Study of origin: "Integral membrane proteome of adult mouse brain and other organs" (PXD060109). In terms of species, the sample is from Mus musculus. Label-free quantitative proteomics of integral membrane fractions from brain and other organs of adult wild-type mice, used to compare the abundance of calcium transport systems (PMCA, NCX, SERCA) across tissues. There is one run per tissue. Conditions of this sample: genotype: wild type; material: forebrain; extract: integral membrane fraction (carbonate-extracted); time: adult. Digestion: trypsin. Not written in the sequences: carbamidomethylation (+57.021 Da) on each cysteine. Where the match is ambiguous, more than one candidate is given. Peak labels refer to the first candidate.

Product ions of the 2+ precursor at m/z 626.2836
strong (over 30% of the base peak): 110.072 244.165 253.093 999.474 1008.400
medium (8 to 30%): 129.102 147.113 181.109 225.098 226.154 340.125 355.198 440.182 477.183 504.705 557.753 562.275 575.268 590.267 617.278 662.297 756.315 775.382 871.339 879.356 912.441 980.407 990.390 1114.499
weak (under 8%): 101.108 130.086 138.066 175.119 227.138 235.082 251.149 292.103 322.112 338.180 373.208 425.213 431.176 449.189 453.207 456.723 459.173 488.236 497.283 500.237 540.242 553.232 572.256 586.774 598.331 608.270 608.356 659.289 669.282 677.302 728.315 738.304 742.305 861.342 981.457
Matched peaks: 244.165: y2; 110.072: H immonium; 253.093: b2; 1008.400: b9; 999.474: y9; 355.198: y3-H2O; 879.356: b8; 662.297: y6; 226.154: y2-H2O; 129.102: y1-H2O; 1114.499: y10; 617.278: p-H2O 2+; 775.382: y7; 590.267: b5; 147.113: y1; 340.125: b3; 440.182: b8 2+; 912.441: y8; 477.183: b4; 562.275: a5; 225.098: a2; 557.753: y10 2+; 990.390: b9-H2O; 504.705: b9 2+; 980.407: a9; 575.268: y5; 449.189: a4; 338.180: int. SHL; 322.112: b3-H2O; 235.082: b2-H2O; 373.208: y3; 677.302: b6; 861.342: b8-H2O; 981.457: y9-H2O; 431.176: b8-H2O 2+; 453.207: int. DSHL; 130.086: y1-NH3; 553.232: b10 2+; 459.173: b4-H2O; 488.236: y4; 456.723: y8 2+; 659.289: b6-H2O; 500.237: y9 2+; 425.213: int. SHLS; 251.149: int. HL; 572.256: b5-H2O; 101.108: K immonium; 227.138: y2-NH3
Match: HDSHLSSDEPK [confident]
PTMs: none
Formula: C51H78N16O21
Precursor error: -0.1 ppm
Matched intensity: 90%
Cleavages seen: 10 of 10
Taxon: Mus musculus
Observed mass: 1250.553 Da
Stretches of unproven order: none